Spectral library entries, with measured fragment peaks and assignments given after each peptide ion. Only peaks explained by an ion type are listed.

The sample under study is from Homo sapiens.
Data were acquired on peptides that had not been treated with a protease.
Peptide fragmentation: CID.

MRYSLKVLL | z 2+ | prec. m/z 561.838
213.160 : 4 internal VL
245.186 : 12 y2
271.121 : 3 b2-NH3
288.149 : 4 b2
341.255 : 8 internal LKV
344.254 : 2 y3
390.216 : 7 b6++
430.744 : 48 b7-H2O++
439.749 : 67 b7++
454.337 : 4 y4-H2O
472.350 : 3 y4
487.285 : 4 b8-H2O++
496.291 : 100 b8++
538.244 : 3 b4
651.329 : 31 b5
779.423 : 43 b6
835.532 : 2 y7
860.481 : 8 b7-H2O
878.492 : 37 b7
How sure: 99%

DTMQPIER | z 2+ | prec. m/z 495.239
217.082 : 5 b2
260.107 : 14 internal MQ
304.159 : 4 y2
330.112 : 23 b3-H2O
348.123 : 6 b3
378.687 : 3 y6-NH3++
387.202 : 39 y6++
437.724 : 2 y7++
458.172 : 8 b4-H2O
476.181 : 37 b4
486.234 : 53 prec-H2O++
514.298 : 100 y4
642.358 : 34 y5
686.315 : 3 b6
773.395 : 17 y6
797.340 : 2 b7-H2O
815.349 : 2 b7
How sure: 99%